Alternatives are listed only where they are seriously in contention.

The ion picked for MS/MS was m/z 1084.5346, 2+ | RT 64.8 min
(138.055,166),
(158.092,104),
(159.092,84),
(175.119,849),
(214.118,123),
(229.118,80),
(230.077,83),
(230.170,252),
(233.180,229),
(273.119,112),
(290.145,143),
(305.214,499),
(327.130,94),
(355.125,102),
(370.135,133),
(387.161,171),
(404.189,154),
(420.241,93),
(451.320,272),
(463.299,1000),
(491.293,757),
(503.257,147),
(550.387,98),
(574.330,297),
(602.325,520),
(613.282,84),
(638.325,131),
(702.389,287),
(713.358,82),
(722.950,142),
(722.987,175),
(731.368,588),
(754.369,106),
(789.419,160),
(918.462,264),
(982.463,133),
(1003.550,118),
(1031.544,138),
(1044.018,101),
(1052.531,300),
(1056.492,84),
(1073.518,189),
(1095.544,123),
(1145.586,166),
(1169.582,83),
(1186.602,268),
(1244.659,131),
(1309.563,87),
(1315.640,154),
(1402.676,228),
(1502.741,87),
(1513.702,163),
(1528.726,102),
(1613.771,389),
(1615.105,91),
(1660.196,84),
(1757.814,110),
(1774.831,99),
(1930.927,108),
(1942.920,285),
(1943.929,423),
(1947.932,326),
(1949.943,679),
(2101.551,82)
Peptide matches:
#1 [TMTpro]-WM[Oxidation]QSELNVEEVVNDR, 99%
Chemical formula: C86[13C]7H147N23[15N]2O32S | Calculated monoisotopic mass: 2167.0540 Da | Precursor mass error: +0.3 ppm | Matched intensity: 67% | Bonds covered: 12 of 14 | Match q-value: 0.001 | Protein: Protein MIX23 (Mix23, A0A8I5ZWL7) | Protein positions: 111-125 | Observed mass: 2167.055 Da | Residues whose order the peaks leave open: N7-E9
Fragment annotation:
mz,ion
175.12,y1
290.15,y2
404.19,y3
503.26,y4
602.33,y5
731.37,y6
1073.52,y9
1186.60,y10
1315.64,y11
1402.68,y12
491.29,b1
638.33,b2
982.46,b5
1095.54,b6
158.09,y1-NH3
273.12,y2-NH3
387.16,y3-NH3
713.36,y6-H2O
1056.49,y9-NH3
1169.58,y10-NH3
1513.70,y13-NH3
1613.77,y14-CH4SO
574.33,b2-CH4SO
702.39,b3-CH4SO
789.42,b4-CH4SO
918.46,b5-CH4SO
1031.54,b6-CH4SO
1145.59,b7-CH4SO
1244.66,b8-CH4SO
1502.74,b10-CH4SO
463.30,a1
1052.53,precursor-CH4SO++
214.12,internal-NV
229.12,internal-VE
230.08,internal-ND
159.09,W immonium
305.21,whole tag

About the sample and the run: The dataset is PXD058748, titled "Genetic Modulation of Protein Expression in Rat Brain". Organism(s): Rattus norvegicus. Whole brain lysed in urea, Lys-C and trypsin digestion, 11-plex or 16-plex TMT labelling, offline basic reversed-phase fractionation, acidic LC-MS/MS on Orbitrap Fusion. Experimental condition: material: whole brain. Proteins were digested with trypsin. MS2 spectra: HCD, acquired on Orbitrap Fusion.